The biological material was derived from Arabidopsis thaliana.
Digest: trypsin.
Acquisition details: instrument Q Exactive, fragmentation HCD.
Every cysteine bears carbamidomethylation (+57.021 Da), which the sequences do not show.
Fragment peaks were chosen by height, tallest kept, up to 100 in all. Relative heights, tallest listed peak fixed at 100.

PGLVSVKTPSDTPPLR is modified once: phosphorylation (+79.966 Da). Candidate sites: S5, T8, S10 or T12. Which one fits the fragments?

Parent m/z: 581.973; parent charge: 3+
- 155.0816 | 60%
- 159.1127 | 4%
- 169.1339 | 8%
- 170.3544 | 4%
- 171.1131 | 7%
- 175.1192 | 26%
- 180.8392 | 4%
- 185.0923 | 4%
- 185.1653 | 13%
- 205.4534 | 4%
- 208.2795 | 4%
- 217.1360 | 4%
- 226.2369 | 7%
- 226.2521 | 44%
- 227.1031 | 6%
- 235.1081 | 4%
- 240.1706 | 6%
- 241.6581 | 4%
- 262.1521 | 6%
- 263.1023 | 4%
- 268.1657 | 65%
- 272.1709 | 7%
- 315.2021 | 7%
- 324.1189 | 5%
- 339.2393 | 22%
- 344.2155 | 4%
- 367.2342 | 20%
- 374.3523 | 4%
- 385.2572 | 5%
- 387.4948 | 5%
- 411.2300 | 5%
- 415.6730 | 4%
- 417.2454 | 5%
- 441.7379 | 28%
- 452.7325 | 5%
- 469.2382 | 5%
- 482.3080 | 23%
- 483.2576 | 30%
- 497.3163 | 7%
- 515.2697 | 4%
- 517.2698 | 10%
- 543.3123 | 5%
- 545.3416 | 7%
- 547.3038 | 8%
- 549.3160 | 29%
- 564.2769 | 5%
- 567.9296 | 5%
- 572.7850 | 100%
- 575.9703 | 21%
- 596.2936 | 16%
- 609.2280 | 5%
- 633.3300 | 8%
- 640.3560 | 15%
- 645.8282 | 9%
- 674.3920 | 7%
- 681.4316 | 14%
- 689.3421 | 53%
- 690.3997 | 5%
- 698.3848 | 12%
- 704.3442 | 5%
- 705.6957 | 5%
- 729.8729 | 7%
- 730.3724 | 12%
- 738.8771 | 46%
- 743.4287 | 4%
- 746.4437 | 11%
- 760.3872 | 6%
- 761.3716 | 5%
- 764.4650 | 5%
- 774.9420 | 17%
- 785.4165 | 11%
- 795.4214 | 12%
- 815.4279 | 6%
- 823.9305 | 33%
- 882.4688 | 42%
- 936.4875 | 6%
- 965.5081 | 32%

A fit to y8^2 at 441.7379, y7 at 785.4165 and y8 at 882.4688 is obtained with T8 and not with S10. Judged by y10^2 at 596.2936, y11^2 at 645.8282 and b7 at 681.4316, the fit is to T8 and not to S5. The observation of y8^2 at 441.7379, y6 at 698.3848 and y8 at 882.4688 is consistent with T8 and inconsistent with T12. The modification sits at T8, so the peptide is PGLVSVKT(+79.97)PSDTPPLR.

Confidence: 0.99
Peak identities:
ion	m/z
b3	268.1657
b2	155.0816
y12^2	689.3421
y13^2	738.8771
y8	882.4688
y15^2	823.9305
y9-H3PO4	965.5081
y9-H3PO4^2	483.2576
precursor-H3PO4^3	549.3160
y8^2	441.7379
y1	175.1192
y4	482.3080
a4	339.2393
precursor-H2O^3	575.9703
b4	367.2342
y15-H3PO4^2	774.9420
y10^2	596.2936
y12-H3PO4^2	640.3560
b7	681.4316
y14^2	795.4214
y6	698.3848
y13-H2O^2+i	730.3724
y7	785.4165
y11^2	645.8282
y10-H3PO4^2	547.3038
internal-SVK	315.2021
internal-GL	171.1131
y13-H2O^2	729.8729
a3	240.1706
b8-H3PO4	764.4650
y3	385.2572
y4^2	241.6581
internal-PS	185.0923